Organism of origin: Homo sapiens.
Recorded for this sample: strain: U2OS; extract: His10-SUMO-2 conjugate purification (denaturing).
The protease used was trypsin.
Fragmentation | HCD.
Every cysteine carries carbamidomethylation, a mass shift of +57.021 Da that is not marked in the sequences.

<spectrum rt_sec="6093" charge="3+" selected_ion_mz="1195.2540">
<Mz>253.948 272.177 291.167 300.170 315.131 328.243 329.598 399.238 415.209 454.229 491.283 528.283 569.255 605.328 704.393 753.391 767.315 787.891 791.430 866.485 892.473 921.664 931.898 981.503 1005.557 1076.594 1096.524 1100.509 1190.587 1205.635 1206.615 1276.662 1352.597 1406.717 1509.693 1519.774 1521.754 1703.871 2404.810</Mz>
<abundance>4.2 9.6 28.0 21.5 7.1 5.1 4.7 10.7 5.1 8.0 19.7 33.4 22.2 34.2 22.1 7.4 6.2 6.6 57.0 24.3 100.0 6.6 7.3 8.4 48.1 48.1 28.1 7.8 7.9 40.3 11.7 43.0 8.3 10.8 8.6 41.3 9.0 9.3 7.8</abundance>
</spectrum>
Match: WLVEPQIDDPNSNLEEAINEAEAITSVNSLGSK picked at isotope +1
ID confidence: fair, 75%
Competing matches: WLVEPQIDDPNSN[Deamidated]LEEAINEAEAITSVNSLGSK (speculative, 10%); WLVEPQIDDPN[Deamidated]SNLEEAINEAEAITSVNSLGSK (speculative, 5%)
From protein: Endonuclease domain-containing 1 protein (ENDOD1, O94919)
Species: Homo sapiens
Measured neutral mass: 3582.740 Da (M+1 peak)
Labelled peaks under the best match: 272.177 a2, 291.167 y3, 300.170 b2, 315.131 internal-NEA, 399.238 b3, 454.229 internal-VEPQ, 491.283 y5, 528.283 b4, 569.255 internal-PQIDD, 605.328 y6, 704.393 y7, 753.391 b6, 791.430 y8, 866.485 b7, 892.473 y9, 981.503 b8, 1005.557 y10, 1076.594 y11, 1096.524 b9, 1205.635 y12, 1276.662 y13, 1519.774 y15, 1703.871 y17